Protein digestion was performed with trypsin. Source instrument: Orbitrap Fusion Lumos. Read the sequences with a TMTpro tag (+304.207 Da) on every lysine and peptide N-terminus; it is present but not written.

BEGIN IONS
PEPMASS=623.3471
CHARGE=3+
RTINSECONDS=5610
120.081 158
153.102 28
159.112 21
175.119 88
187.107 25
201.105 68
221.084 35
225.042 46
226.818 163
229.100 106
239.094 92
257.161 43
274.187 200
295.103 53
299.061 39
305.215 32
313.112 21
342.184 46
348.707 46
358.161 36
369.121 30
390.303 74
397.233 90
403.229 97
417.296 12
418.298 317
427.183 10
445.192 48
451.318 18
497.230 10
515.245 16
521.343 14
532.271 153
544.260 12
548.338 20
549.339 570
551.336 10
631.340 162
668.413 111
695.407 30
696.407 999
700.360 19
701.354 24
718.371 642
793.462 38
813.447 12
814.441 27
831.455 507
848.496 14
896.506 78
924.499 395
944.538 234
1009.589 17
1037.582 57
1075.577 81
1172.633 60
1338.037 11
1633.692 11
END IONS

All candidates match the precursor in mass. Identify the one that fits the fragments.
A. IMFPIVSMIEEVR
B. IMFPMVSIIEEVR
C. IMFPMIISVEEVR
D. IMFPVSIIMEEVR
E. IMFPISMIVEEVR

Select C (IMFPMIISVEEVR). Looking at matched b and y ions, we get 10 for A, 12 for B, 16 for C, 10 for D and 11 for E.

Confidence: firm, 99%
Explained peaks: imm. F 120.08, SV-CO internal 159.11, y1 175.12, SV internal 187.11, PM-CO internal 201.11, PM internal 229.10, y2-NH3 257.16, y2 274.19, tag ion 305.22, PMI internal 342.18, VEE internal 358.16, a1 390.30, y3 403.23, b1 418.30, SVEE internal 445.19, y4-NH3 515.25, a2 521.34, y4 532.27, b2 549.34, y5 631.34, a3 668.41, b3 696.41, y6-H2O 700.36, y6 718.37, b4 793.46, y7-H2O 813.45, y7 831.46, a5 896.51, b5 924.50, y8 944.54, a6 1009.59, b6 1037.58, y9 1075.58, y10 1172.63